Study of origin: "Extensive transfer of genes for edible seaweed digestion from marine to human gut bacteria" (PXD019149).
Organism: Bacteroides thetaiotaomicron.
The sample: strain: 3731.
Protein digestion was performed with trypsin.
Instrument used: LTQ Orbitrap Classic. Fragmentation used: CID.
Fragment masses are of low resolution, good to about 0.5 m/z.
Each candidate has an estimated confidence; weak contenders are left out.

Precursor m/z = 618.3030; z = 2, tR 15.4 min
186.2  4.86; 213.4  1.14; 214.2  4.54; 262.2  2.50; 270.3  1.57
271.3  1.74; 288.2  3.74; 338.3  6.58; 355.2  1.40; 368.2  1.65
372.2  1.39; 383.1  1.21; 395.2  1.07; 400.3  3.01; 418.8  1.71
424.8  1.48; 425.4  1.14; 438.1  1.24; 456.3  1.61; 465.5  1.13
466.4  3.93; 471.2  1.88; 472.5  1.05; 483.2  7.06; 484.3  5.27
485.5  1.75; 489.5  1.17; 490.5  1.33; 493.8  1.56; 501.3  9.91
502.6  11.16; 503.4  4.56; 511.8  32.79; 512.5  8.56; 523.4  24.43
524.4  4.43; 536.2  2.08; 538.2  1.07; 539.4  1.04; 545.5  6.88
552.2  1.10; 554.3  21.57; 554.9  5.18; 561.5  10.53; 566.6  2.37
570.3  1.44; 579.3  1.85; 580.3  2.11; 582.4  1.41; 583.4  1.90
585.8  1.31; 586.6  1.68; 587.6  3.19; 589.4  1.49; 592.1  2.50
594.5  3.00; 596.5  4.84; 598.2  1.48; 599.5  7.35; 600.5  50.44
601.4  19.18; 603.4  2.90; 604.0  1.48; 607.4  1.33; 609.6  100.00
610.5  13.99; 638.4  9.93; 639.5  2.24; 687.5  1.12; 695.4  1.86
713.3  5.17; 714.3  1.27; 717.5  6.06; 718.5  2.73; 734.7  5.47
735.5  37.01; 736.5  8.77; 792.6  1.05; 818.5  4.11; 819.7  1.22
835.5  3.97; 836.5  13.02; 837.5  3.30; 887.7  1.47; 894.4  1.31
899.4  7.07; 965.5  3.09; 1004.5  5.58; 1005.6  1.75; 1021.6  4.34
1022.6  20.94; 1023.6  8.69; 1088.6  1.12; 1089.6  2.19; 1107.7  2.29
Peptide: NVGETPN(+0.98)GYRK (almost certain, 99%)
Elemental formula: C52H82N16O19
Calculated monoisotopic mass: 1234.5942 Da
Explained intensity: 53%
Cleavages seen: 9 of 10
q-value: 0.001
Source protein: AraC family transcriptional regulator (BatF92_31980, A0A0P0F2J8)
Position in protein: 137-147
Stretches of unproven order: Y9-R10
Peak labels: [(186.2, "a(2)"), (214.2, "b(2)"), (400.3, "b(4)"), (466.4, "y(3)"), (501.3, "b(5)"), (511.8, "y(9)^2+"), (523.4, "y(4)"), (524.4, "y(4) M+1"), (561.5, "y(10)^2+"), (580.3, "b(6)-H2O"), (609.6, "parent-H2O^2+"), (638.4, "y(5)"), (639.5, "y(5) M+1"), (713.3, "b(7)"), (714.3, "b(7) M+1"), (735.5, "y(6)"), (736.5, "y(6) M+1"), (818.5, "y(7)-H2O"), (819.7, "y(7)-H2O M+1"), (836.5, "y(7)"), (837.5, "y(7) M+1"), (965.5, "y(8)"), (1022.6, "y(9)"), (1023.6, "y(9) M+1"), (1089.6, "b(10)")]